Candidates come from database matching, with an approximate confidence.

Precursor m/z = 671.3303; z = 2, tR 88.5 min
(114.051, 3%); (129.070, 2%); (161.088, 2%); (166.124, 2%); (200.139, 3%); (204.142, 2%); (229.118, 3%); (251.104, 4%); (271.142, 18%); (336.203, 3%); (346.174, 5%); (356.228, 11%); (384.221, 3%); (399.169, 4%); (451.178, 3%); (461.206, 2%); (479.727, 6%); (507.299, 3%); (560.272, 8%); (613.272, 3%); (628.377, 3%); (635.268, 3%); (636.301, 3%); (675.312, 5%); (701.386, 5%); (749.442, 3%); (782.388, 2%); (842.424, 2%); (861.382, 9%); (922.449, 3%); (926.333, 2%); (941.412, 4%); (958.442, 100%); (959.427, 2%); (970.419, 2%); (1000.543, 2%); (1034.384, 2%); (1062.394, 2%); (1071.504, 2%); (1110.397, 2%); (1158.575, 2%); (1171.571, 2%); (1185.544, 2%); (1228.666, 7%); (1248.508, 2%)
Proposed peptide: VGNLPWDVDNGR
Confidence: 0.99
Mods: none
Formula: C58H88N18O19
Calculated monoisotopic mass: 1340.6473 Da
Mass error: -0.9 ppm
Share of listed intensity explained: 68%
Bonds covered: 7 of 11
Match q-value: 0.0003
Observed mass: 1340.646 Da
Peptide ends: one end was not made by the enzyme
Peak labels: 271.142 b3; 356.228 a4; 384.221 b4; 461.206 y4; 479.727 y8 2+; 560.272 y5; 613.272 y11-NH3 2+; 675.312 y6; 782.388 b7; 861.382 y7; 941.412 y8-NH3; 958.442 y8; 1071.504 y9; 1185.544 y10

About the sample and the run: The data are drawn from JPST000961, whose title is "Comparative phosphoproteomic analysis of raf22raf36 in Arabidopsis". Sample: Arabidopsis thaliana. The protease here was trypsin. Acquisition instrument: TripleTOF 5600.